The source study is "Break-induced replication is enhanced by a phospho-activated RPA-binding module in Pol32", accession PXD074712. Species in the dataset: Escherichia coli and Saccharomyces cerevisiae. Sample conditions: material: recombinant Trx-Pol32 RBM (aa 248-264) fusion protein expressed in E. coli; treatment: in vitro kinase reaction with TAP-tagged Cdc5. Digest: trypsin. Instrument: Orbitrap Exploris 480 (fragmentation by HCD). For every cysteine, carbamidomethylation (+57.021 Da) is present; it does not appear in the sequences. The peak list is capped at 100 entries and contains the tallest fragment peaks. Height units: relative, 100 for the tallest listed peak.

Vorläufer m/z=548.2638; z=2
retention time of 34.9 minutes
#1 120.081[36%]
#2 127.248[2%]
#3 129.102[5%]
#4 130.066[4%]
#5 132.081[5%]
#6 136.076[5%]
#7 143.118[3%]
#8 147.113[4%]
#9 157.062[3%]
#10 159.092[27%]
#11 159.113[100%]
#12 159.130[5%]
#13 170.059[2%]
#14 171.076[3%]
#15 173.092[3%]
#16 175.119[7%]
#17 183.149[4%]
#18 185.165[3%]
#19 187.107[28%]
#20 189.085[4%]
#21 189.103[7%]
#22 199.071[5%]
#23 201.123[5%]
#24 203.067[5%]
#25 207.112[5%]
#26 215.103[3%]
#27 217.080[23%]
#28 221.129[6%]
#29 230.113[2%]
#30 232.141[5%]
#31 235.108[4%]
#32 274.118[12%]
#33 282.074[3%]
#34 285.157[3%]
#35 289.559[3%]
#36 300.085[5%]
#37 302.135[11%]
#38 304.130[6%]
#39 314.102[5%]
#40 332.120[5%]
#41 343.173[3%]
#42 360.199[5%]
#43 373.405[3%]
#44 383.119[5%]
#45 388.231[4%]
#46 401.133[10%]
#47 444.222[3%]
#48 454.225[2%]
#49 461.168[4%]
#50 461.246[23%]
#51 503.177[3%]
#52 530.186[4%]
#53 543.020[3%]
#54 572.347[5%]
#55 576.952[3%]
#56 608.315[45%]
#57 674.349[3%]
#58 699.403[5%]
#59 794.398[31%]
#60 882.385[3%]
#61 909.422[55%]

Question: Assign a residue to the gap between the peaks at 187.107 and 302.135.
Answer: The gap is 115.028, which matches aspartate (D), residue mass 115.027.

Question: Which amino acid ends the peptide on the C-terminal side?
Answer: It is arginine (R).

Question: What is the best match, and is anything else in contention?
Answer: SVDWFTQGR
Certainty: 99%
Alternatives: nothing close

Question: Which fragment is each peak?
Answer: y1 at 175.119 | y2 at 232.141 | y3 at 360.199 | y4 at 461.246 | y5 at 608.315 | y6 at 794.398 | y7 at 909.422 | b2 at 187.107 | b3 at 302.135 | y3-NH3 at 343.173 | y4-NH3 at 444.222 | a2 at 159.113 | internal-VD at 215.103 | internal-TQ at 230.113 | immonium F at 120.081 | immonium W at 159.092

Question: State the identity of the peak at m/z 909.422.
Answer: m/z 909.422, ion y7, the last 7 residues (DWFTQGR), charge 1+.

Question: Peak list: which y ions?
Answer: y1, y2, y3, y4, y5, y6 and y7.